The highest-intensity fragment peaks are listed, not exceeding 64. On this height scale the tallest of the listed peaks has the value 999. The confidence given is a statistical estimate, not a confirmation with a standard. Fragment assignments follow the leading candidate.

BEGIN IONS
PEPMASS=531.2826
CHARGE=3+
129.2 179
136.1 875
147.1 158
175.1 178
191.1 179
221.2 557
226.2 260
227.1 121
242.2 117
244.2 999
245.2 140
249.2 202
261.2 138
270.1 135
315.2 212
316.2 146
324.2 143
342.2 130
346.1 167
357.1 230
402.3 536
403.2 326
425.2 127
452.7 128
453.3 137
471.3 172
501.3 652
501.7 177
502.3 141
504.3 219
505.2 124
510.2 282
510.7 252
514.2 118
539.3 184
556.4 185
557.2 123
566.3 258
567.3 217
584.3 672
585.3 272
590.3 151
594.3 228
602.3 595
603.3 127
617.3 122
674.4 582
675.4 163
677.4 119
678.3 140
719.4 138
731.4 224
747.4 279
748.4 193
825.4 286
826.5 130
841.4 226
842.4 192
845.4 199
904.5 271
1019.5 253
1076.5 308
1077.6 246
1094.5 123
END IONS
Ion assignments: y(1) +K at 147.1 | y(2) +P at 244.2 | y(3) +A at 315.2 | y(4) +S at 402.3 | y(5) +V at 501.3 | y(6) +T at 602.3 | y(7) +E at 731.4 | y(8) +N at 845.4 | b(3) +KVN at 342.2 | b(4) +E at 471.3 | b(5) +L at 584.3 | b(6) +Y at 747.4 | y(2)-H2O at 226.2 | b(4)-H2O at 453.3 | b(5)-H2O at 566.3 | a(5) at 556.4 | a(6) at 719.4 | imm Y at 136.1 | y(6) iso1 at 603.3
Putative IDs:
- KVNELYNETVSAPK, near certain
Mods: none
Formula: C70H114N18O24
Calculated mass: 1590.8253 Da
Matched intensity: 43%
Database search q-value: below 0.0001
Organism: Trichodesmium erythraeum
Observed mass: 1590.826 Da

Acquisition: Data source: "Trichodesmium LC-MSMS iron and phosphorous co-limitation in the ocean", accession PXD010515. The origin of the sample is Trichodesmium erythraeum IMS101. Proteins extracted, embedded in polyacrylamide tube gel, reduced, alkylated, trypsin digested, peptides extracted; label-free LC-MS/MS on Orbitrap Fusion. Recorded for this sample: strain: IMS101. The peptides result from digestion with trypsin. Acquisition was done on Orbitrap Fusion. Fragment m/z values are accurate only to about 0.5.